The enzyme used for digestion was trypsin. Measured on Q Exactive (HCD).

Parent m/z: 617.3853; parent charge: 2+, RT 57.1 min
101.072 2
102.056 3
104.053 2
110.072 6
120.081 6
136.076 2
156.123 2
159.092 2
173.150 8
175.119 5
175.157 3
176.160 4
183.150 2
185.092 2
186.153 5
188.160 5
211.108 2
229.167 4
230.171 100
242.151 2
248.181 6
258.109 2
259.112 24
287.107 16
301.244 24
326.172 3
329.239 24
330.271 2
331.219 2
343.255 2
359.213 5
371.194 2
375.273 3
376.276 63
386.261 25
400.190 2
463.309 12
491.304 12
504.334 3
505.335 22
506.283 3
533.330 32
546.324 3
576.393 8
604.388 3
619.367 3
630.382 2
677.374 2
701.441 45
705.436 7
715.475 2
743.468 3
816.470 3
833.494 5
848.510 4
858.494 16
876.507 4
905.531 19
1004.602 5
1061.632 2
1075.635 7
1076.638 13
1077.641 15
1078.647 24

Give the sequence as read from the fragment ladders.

From precursor m/z 617.3853 and charge 2+, the neutral mass comes to 1232.756 Da.

The y series is read from the C-terminus and starts from water plus a proton (19.018):
y1 376.276: +357.258 = K(+229.16)
y2 491.304: +115.028 = D
y3 604.388: +113.084 = L/I
y4 701.441: +97.053 = P
y5 848.510: +147.069 = F
y6 905.531: +57.021 = G
Intact peptide (MH+) less the final y ion: 328.23 = V with the terminal +229.16

b series, read from the N-terminus, starting from a proton (1.007):
b1 329.239: +328.232 = V with the terminal +229.16
b2 386.261: +57.022 = G
b3 533.330: +147.069 = F
b4 630.382: +97.052 = P
b5 743.468: +113.086 = L/I
b6 858.494: +115.026 = D
Delta mass, final b ion to full peptide (MH+ minus water): 357.26 = K(+229.16)

Peptide matched to the spectrum: [TMT6plex]-VGFPIDK[TMT6plex], computed mass 1232.753 Da. These steps cannot tell L from I.

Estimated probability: 0.99
What each peak is: [(230.17, "tag ion"), (376.28, "y(1)"), (701.44, "y(4)"), (533.33, "b(3)"), (386.26, "b(2)"), (301.24, "a(1)"), (329.24, "b(1)"), (505.34, "a(3)"), (905.53, "y(6)"), (858.49, "b(6)"), (491.30, "y(2)"), (120.08, "imm. F"), (848.51, "y(5)"), (326.17, "internal PID"), (604.39, "y(3)"), (743.47, "b(5)"), (715.48, "a(5)"), (630.38, "b(4)")]